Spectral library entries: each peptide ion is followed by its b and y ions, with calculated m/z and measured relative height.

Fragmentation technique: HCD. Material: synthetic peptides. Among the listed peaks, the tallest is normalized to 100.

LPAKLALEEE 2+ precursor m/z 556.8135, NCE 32
{148.060, 94} <y1>
{211.144, 25} <b2>
{277.103, 25} <y2>
{282.181, 11} <b3>
{297.702, 5} <b6^2>
{406.146, 6} <y3>
{410.276, 29} <b4>
{418.766, 8} <b8^2>
{500.271, 100} <y9^2>
{519.230, 6} <y4>
{523.360, 17} <b5>
{590.267, 5} <y5>
{594.397, 74} <b6>
{703.351, 5} <y6>
{707.481, 32} <b7>
{831.446, 22} <y7>
{836.524, 55} <b8>
{902.483, 45} <y8>
{965.567, 18} <b9>
{999.536, 55} <y9>

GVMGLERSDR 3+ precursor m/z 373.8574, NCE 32
{157.097, 10} <b2>
{175.119, 41} <y1>
{267.143, 11} <y4^2>
{290.146, 1} <y2>
{331.664, 3} <y5^2>
{377.178, 8} <y3>
{388.206, 4} <y6^2>
{416.717, 53} <y7^2>
{473.227, 5} <b9^2>
{482.237, 100} <y8^2>
{587.286, 2} <b6>

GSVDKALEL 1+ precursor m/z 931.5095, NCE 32
{145.061, 5} <b2>
{244.129, 53} <b3>
{359.156, 22} <b4>
{487.251, 14} <b5>
{558.288, 100} <b6>
{573.361, 19} <y5>
{671.372, 65} <b7>
{800.415, 31} <b8>

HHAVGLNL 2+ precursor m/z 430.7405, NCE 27
{132.102, 54} <y1>
{246.145, 46} <y2>
{251.630, 4} <b5^2>
{275.125, 34} <b2>
{308.172, 16} <b6^2>
{346.162, 16} <b3>
{365.193, 44} <b7^2>
{445.231, 28} <b4>
{502.252, 60} <b5>
{615.336, 100} <b6>
{729.379, 56} <b7>

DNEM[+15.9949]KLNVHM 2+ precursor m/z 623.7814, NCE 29
{150.058, 14} <y1>
{230.077, 30} <b2>
{287.117, 100} <y2>
{359.120, 24} <b3>
{386.186, 16} <y3>
{444.725, 19} <y7^2>
{480.726, 5} <b8^2>
{500.229, 54} <y4>
{506.155, 14} <b4>
{509.246, 24} <y8^2>
{549.256, 73} <b9^2>
{566.268, 43} <y9^2>
{613.313, 43} <y5>
{634.250, 5} <b5>
{741.408, 24} <y6>
{747.334, 11} <b6>
{861.377, 14} <b7>
{888.443, 22} <y7>
{960.445, 49} <b8>
{1017.486, 8} <y8>